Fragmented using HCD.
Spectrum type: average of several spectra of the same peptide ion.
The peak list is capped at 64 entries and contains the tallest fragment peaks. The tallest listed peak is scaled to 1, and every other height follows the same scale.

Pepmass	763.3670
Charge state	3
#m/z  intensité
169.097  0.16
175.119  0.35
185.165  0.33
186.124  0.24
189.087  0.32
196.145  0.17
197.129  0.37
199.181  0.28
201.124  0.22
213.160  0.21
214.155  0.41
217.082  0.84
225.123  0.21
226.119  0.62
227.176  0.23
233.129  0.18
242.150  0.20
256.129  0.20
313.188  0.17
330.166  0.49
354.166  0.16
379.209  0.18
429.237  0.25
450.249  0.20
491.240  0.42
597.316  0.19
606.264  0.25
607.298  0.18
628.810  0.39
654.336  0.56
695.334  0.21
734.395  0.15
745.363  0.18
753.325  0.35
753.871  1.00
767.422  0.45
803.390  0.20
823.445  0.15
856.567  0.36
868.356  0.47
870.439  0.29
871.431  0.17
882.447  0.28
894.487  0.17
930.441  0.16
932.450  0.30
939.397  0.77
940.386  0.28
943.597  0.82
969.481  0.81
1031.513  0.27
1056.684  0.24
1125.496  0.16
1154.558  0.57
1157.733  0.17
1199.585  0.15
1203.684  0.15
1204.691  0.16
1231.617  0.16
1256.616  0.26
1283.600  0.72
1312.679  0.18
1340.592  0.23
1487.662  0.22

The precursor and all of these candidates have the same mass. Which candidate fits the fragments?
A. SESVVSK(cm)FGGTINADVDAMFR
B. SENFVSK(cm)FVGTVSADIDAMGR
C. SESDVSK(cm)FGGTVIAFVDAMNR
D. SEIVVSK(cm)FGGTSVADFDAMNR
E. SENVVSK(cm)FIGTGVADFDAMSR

Candidate D: SEIVVSK(cm)FGGTSVADFDAMNR. Matches among the b and y ions: 2 for A, 3 for B, 4 for C, 14 for D and 2 for E.

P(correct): 99%
Fragment matches:
- y(1), 175.119
- y(4), 491.240
- y(5), 606.264
- y(6), 753.325
- y(7), 868.356
- y(8), 939.397
- y(10), 1125.496
- y(12), 1283.600
- y(13), 1340.592
- y(14), 1487.662
- y(17)++, 930.441
- b(2), 217.082
- b(3), 330.166
- b(4), 429.237
- b(6)-H2O, 597.316
- a(2), 189.087
- y(8) iso1, 940.386